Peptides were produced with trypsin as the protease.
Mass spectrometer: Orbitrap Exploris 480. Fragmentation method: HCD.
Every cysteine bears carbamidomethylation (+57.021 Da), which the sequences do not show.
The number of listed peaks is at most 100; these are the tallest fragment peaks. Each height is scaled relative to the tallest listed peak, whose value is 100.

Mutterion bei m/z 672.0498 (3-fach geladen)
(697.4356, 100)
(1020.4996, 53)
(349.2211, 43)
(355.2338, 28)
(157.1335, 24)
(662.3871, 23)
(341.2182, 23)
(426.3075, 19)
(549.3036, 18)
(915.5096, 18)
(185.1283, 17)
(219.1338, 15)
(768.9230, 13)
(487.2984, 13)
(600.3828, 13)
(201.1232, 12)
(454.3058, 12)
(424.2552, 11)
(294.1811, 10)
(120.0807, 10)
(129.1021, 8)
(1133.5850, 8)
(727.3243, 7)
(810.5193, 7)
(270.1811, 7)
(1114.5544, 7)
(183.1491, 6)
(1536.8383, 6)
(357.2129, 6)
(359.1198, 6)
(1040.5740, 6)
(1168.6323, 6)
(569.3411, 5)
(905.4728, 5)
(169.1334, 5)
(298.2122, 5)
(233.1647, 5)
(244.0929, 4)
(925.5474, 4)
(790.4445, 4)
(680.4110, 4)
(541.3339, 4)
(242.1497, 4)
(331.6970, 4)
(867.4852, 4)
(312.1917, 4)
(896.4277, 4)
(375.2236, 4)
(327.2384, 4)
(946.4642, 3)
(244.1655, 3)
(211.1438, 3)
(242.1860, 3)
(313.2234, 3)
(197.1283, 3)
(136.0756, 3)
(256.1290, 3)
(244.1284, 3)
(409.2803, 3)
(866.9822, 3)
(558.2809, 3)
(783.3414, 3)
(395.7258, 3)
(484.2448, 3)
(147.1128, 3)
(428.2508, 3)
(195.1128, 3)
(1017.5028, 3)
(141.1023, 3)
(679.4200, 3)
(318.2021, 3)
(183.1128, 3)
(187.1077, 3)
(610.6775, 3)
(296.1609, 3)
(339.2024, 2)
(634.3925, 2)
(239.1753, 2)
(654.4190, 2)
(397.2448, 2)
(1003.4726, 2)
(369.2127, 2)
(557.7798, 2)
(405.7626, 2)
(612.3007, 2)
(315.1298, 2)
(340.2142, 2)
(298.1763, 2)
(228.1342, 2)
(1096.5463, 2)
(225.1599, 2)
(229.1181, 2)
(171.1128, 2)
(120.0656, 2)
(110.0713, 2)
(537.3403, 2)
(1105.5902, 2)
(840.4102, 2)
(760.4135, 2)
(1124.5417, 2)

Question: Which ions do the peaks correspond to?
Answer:
| m/z | ion |
|---|---|
| 147.1128 | y1 +K |
| 244.1655 | y2 +P |
| 487.2984 | y4 +SR |
| 600.3828 | y5 +L |
| 697.4356 | y6 +P |
| 349.2211 | y6++ |
| 810.5193 | y7 +I |
| 405.7626 | y7++ |
| 925.5474 | y8 +D |
| 1040.5740 | y9 +D |
| 1168.6323 | y10 +Q |
| 1536.8383 | y14 |
| 768.9230 | y14++ |
| 866.9822 | y16++ +PV |
| 915.5096 | y17++ +P |
| 610.6775 | y17+++ |
| 185.1283 | b2 +AL |
| 662.3871 | b7 |
| 129.1021 | y1-H2O |
| 679.4200 | y6-H2O |
| 680.4110 | y6-NH3 |
| 340.2142 | y6-H2O++ |
| 760.4135 | y14-NH3++ |
| 157.1335 | a2 |
| 634.3925 | a7 |
| 169.1334 | int PV-CO |
| 183.1128 | int LS-H2O |
| 183.1491 | int LP-CO |
| 195.1128 | int PP |
| 197.1283 | int PV |
| 201.1232 | int LS |
| 211.1438 | int LP |
| 229.1181 | int DI |
| 242.1497 | int IQ |
| 244.0929 | int QD |
| 256.1290 | int PSA |
| 294.1811 | int PPV |
| 298.1763 | int PLS |
| 359.1198 | int QDD |
| 369.2127 | int PSAI |
| 549.3036 | int PPVPSA |
| 612.3007 | int PSAIQD |
| 867.4852 | y16++ isotope |

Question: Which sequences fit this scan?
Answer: ALPPVPSAIQDDIPLSRPK (0.99)